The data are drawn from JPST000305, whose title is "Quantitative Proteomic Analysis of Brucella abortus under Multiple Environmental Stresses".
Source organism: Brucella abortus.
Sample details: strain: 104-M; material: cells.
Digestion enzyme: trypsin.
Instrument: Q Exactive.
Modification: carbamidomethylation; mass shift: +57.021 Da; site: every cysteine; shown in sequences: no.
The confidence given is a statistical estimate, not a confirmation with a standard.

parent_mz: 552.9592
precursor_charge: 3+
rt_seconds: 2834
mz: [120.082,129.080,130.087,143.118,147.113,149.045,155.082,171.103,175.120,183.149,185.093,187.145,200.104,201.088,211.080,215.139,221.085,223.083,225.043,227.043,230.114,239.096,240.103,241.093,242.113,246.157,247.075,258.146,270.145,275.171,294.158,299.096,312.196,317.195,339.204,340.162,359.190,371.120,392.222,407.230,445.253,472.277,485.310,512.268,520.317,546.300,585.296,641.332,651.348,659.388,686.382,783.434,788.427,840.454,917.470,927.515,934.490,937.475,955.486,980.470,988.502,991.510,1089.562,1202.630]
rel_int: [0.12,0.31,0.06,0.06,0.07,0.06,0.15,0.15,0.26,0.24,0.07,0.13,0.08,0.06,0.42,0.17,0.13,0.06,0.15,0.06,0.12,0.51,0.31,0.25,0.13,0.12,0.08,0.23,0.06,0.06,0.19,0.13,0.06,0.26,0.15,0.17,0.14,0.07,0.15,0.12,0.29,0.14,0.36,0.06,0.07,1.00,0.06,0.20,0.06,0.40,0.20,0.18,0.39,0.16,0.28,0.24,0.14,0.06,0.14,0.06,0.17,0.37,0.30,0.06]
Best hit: GAAGTPLTAEEITQAAR - almost certain, 99%
Mods: none | Explained intensity: 35% | Bond coverage: 12 of 16 | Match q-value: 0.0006 | From protein: 2-oxoglutarate dehydrogenase E1 component (sucA, Q57AX5) | Position in protein: 113-129 | Protein's organism: Brucella abortus | Neutral mass: 1655.856 Da | Order not shown by the fragments: G1-A3, G4-P6
Fragment ions: y1 = 175.120 | b3 = 200.104 | int. AGT = 230.114 | y2 = 246.157 | y3 = 317.195 | b5-H2O = 340.162 | y4 = 445.253 | y5 = 546.300 | b8-H2O = 651.348 | y6 = 659.388 | y7 = 788.427 | y8 = 917.470 | b11-H2O = 980.470 | y9 = 988.502 | y10 = 1089.562 | y11 = 1202.630
Looks chimeric with: IGGEDLLIM[+15.9949]K (2+, m/z 552.80): y1 = 147.113 | y3 = 407.230 | y4 = 520.317 | y8 = 934.490 | y9 = 991.510